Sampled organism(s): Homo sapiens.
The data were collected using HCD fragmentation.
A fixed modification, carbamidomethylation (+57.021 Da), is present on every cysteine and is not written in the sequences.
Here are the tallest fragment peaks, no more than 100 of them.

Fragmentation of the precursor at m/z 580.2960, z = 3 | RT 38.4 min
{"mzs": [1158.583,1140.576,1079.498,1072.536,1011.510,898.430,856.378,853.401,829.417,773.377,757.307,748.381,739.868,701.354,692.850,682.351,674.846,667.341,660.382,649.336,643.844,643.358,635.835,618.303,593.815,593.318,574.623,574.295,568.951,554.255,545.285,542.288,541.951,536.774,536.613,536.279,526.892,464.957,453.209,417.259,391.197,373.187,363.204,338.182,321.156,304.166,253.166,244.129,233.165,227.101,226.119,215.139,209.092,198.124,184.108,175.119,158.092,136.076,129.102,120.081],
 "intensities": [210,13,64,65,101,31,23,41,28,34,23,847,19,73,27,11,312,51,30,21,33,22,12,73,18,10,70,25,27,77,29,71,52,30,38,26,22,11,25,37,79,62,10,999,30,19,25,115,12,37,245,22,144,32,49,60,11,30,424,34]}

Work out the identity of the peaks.
* 120.081 = imm. F
* 136.076 = imm. Y
* 158.092 = y1-NH3
* 175.119 = y1
* 215.139 = int(IT)
* 226.119 = b2-H2O
* 227.101 = b2-NH3
* 244.129 = b2
* 321.156 = y2-NH3
* 338.182 = y2
* 363.204 = a3
* 373.187 = b3-H2O
* 391.197 = b3
* 417.259 = int(FIR)
* 453.209 = y3
* 536.774 = b9++
* 541.951 = y13+++
* 542.288 = y13+++ isotope
* 554.255 = y4
* 574.295 = precursor-H2O+++
* 574.623 = precursor-NH3+++
* 593.318 = b10++
* 618.303 = y10++
* 643.358 = b5-NH3
* 643.844 = b11++
* 649.336 = y5-H2O
* 660.382 = b5
* 667.341 = y5
* 674.846 = y11++
* 701.354 = b12++
* 739.868 = y12-NH3++
* 748.381 = y12++
* 853.401 = y7
* 1072.536 = b9
* 1079.498 = y9

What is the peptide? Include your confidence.
DKFIRPEGEITDYR
Est. probability: 0.99
Also possible: none